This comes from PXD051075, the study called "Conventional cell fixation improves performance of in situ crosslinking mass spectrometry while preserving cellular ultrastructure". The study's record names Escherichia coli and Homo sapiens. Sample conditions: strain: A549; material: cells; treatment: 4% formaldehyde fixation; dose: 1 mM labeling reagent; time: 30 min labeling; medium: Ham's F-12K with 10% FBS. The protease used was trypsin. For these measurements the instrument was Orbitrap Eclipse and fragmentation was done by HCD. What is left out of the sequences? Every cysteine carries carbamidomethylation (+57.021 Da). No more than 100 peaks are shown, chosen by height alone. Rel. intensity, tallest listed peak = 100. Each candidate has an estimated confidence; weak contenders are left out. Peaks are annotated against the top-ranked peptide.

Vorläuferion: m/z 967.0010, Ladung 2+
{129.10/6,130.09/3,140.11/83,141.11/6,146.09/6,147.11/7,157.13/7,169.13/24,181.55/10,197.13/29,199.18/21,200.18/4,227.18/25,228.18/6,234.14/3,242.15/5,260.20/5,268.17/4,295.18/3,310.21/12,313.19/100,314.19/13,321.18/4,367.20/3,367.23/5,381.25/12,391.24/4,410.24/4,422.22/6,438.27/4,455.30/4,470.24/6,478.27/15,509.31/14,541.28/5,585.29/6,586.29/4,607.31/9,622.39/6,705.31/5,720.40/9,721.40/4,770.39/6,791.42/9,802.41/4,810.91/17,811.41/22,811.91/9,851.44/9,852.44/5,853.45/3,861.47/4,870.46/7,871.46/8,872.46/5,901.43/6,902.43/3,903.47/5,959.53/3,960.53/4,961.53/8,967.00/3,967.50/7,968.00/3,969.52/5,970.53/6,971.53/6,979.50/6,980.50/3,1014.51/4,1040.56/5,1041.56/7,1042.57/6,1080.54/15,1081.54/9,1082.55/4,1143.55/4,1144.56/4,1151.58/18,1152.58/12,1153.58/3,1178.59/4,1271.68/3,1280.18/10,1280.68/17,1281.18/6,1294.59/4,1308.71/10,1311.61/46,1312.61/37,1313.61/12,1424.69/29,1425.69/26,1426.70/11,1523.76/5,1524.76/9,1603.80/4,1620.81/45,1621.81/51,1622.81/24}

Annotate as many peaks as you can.
147.11 -> y1 +K | 260.20 -> y2 +I | 391.24 -> y3 +M | 478.27 -> y4 +S | 607.31 -> y5 +E | 720.40 -> y6 +L | 851.44 -> y7 +M | 979.50 -> y8 +Q | 1080.54 -> y9 +T | 1151.58 -> y10 +A | 1311.61 -> y11 +C | 1424.69 -> y12 +I | 1523.76 -> y13 +V | 1620.81 -> y14 +P | 810.91 -> y14++ | 313.19 -> b3 +AGK[Propionyl] | 410.24 -> b4 +P | 509.31 -> b5 +V | 622.39 -> b6 +I | 129.10 -> y1-H2O | 130.09 -> y1-NH3 | 1294.59 -> y11-NH3 | 1603.80 -> y14-NH3 | 295.18 -> b3-H2O | 1524.76 -> b14-H2O | 967.00 -> precursor++ | 169.13 -> PV-CO internal | 197.13 -> PV internal | 242.15 -> GK[Propionyl] internal | 310.21 -> PVI internal | 381.25 -> K[Propionyl]PV internal | 438.27 -> GK[Propionyl]PV internal | 470.24 -> PVIC internal | 541.28 -> PVICA internal | 314.19 -> b3 isotope | 721.40 -> y6 isotope | 811.41 -> y14++ isotope | 811.91 -> y14++ 2nd isotope | 852.44 -> y7 isotope | 853.45 -> y7 2nd isotope | 967.50 -> precursor++ isotope | 968.00 -> precursor++ 2nd isotope | 980.50 -> y8 isotope | 1081.54 -> y9 isotope | 1082.55 -> y9 2nd isotope | 1152.58 -> y10 isotope | 1153.58 -> y10 2nd isotope | 1312.61 -> y11 isotope | 1313.61 -> y11 2nd isotope | 1425.69 -> y12 isotope | 1426.70 -> y12 2nd isotope | 1621.81 -> y14 isotope | 1622.81 -> y14 2nd isotope

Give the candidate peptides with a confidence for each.
AGK[Propionyl]PVICATQMLESMIK
Match confidence: fairly high
Also possible: none

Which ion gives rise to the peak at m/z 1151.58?
The annotation at m/z 1151.58 is y10, which stands for the last 10 residues (ATQMLESMIK), charge 1+.

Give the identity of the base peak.
The annotation at m/z 313.19 is b3, which stands for the first 3 residues (AGK), charge 1+.

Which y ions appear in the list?
y1, y2, y3, y4, y5, y6, y7, y8, y9, y10, y11, y12, y13 and y14.